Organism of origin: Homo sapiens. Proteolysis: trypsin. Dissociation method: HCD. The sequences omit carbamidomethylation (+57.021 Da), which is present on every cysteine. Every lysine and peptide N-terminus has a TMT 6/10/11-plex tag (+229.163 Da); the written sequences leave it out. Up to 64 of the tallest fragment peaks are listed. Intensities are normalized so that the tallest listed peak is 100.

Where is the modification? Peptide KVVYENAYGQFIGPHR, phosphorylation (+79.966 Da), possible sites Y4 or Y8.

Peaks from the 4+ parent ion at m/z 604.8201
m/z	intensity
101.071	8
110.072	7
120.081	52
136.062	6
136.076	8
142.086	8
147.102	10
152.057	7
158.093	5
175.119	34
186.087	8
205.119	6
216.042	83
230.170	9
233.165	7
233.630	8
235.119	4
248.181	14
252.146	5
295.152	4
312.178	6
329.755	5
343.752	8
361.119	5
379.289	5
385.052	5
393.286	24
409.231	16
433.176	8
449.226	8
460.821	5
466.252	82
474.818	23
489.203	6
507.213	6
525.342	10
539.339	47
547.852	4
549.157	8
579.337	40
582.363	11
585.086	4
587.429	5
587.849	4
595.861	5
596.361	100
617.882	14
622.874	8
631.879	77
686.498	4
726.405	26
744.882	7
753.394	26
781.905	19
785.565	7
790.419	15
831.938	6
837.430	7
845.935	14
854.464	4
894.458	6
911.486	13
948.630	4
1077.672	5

KVVYENAY[Phospho]GQFIGPHR, with Y8 as the site. The evidence from b5^2+ at 539.339, b6^2+ at 596.361 and b7^2+ at 631.879 fits Y8 and not Y4.

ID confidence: 99%
Fragment annotation: 175.119 y1; 312.178 y2; 409.231 y3; 205.119 y3^2+; 466.252 y4; 233.630 y4^2+; 579.337 y5; 726.405 y6; 854.464 y7; 911.486 y8; 587.429 b1; 686.498 b2; 343.752 b2^2+; 785.565 b3; 393.286 b3^2+; 948.630 b4; 474.818 b4^2+; 1077.672 b5; 539.339 b5^2+; 596.361 b6^2+; 631.879 b7^2+; 753.394 b8^2+; 781.905 b9^2+; 845.935 b10^2+; 158.093 y1-17; 295.152 y2-17; 449.226 y4-17; 837.430 y7-17; 894.458 y8-17; 587.849 b6-17^2+; 622.874 b7-18^2+; 744.882 b8-17^2+; 186.087 internal-NA; 235.119 internal-PH; 101.071 imm. Q; 110.072 imm. H; 120.081 imm. F; 136.076 imm. Y; 216.042 imm. Y(ph); 230.170 tag ion